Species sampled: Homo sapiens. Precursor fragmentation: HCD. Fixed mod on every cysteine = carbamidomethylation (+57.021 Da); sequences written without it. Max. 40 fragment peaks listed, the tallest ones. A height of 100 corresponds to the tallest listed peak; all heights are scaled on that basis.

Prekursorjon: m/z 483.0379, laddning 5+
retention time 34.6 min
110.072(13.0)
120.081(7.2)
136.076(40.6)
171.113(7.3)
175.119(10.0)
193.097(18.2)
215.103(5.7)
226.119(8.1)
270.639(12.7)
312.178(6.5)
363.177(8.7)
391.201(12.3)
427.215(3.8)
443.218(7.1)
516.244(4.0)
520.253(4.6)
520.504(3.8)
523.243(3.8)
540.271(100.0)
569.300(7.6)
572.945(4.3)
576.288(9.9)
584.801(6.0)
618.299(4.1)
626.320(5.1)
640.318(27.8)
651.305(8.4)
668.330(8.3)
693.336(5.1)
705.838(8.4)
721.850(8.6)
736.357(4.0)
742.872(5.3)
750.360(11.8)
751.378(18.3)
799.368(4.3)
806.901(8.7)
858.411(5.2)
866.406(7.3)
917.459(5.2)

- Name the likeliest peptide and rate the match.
  LGYPQHPGLNAHGAAQMQPMHR
Confidence in the match: 99%

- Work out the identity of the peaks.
  110.072,imm(H)
136.076,imm(Y)
171.113,b(2)
175.119,y(1)
226.119,int(PQ)
270.639,y(4)^2
312.178,y(2)
363.177,int(PQH)
443.218,y(3)
523.243,y(4)-17
540.271,y(4)
618.299,y(17)^3
651.305,y(5)-17
668.330,y(5)
693.336,y(19)^3
742.872,b(15)^2
799.368,y(6)
806.901,b(16)^2
858.411,y(16)^2

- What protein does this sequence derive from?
  Transcription factor SOX-2 (SOX2, P48431), residues 178 to 199.